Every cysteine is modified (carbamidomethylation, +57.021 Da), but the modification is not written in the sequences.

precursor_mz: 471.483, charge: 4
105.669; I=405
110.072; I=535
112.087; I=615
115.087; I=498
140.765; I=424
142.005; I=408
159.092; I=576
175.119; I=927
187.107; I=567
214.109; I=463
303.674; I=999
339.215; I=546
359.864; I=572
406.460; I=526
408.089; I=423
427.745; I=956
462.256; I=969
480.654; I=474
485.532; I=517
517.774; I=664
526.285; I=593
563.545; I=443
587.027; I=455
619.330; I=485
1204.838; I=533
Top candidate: no peptide assigned
Measured neutral mass: 1881.903 Da

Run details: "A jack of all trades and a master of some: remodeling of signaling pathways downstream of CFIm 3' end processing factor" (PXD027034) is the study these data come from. Origin (species): Homo sapiens. Sample conditions: material: cultured cells (cell line). Which instrument? Q Exactive HF.